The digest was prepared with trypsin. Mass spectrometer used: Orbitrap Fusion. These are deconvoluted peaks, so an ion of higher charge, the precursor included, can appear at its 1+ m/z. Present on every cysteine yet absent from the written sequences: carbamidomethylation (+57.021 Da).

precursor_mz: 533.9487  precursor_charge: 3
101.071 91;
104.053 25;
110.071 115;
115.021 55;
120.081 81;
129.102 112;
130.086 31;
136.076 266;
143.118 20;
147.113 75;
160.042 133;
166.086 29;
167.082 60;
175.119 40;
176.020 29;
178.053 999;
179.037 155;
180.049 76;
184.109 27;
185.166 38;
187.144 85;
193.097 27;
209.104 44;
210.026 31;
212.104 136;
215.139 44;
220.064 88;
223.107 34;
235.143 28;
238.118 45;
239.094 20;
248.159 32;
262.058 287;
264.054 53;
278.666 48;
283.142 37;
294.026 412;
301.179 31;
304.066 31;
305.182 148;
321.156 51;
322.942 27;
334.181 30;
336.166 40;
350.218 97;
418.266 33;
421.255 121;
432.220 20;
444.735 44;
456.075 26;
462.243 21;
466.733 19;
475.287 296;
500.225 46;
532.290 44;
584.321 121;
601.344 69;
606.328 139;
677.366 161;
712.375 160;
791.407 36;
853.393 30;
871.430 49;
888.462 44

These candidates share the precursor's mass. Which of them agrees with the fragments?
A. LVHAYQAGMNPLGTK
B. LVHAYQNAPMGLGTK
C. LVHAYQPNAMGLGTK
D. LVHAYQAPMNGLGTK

Choice C, LVHAYQPNAMGLGTK.

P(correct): 99%
Annotation: 101.07 -> imm(Q) | 104.05 -> imm(M) | 110.07 -> imm(H) | 129.10 -> y1-H2O+ | 130.09 -> y1-NH3+ | 136.08 -> imm(Y) | 147.11 -> y1+ | 185.17 -> a2+ | 248.16 -> y2+ | 283.14 -> internal PNA | 305.18 -> y3+ | 350.22 -> b3+ | 418.27 -> y4+ | 421.26 -> b4+ | 444.74 -> y9++ | 462.24 -> b8++ | 475.29 -> y5+ | 500.23 -> internal HAYQ | 584.32 -> b5+ | 606.33 -> y6+ | 677.37 -> y7+ | 712.38 -> b6+ | 791.41 -> y8+ | 871.43 -> y9-NH3+ | 888.46 -> y9+